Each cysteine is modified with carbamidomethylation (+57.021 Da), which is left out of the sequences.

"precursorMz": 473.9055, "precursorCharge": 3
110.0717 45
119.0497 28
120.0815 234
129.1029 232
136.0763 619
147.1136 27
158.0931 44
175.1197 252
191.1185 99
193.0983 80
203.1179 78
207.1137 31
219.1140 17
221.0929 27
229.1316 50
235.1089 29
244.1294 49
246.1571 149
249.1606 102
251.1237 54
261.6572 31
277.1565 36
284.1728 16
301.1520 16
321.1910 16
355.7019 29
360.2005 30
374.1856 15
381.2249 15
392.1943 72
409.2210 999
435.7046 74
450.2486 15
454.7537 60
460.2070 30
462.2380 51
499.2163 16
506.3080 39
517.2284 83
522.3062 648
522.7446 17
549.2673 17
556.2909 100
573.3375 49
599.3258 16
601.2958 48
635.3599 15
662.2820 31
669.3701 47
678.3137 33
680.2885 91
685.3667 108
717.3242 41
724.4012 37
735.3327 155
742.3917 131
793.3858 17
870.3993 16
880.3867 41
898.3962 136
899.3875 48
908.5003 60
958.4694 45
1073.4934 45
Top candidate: AFKDSEGYIYAR
Assignment confidence: firm
Formula: C65H94N16O20; Error: +8.2 ppm; Explained intensity: 76%; Backbone bonds with an ion: 10 of 11; Protein: Aminoacylase-1 (ACY1, Q03154); Location: 98-109; Organism: Homo sapiens; Neutral mass: 1418.695 Da; Stretches of unproven order: A1-F2
Peak labels:
ion	m/z
F immonium	120.0815
Y immonium	136.0763
y(1)-NH3	158.0931
y(1)	175.1197
a(2)	191.1185
int GY-CO	193.0983
int YA-CO	207.1137
b(2)	219.1140
int GY	221.0929
y(2)-NH3	229.1316
int YA	235.1089
int KD	244.1294
y(2)	246.1571
int YI-CO	249.1606
y(4)^2+	261.6572
int YI	277.1565
y(3)-NH3	392.1943
y(3)	409.2210
int KDSE	460.2070
b(4)	462.2380
y(4)	522.3062
b(5)	549.2673
y(10)^2+	601.2958
b(6)	678.3137
y(5)	685.3667
b(7)-H2O	717.3242
b(7)	735.3327
y(6)	742.3917
a(8)	870.3993
b(8)-H2O	880.3867
b(8)	898.3962
y(8)	958.4694
y(9)	1073.4934

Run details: In terms of species, the sample is from Homo sapiens. The fragments were produced by HCD.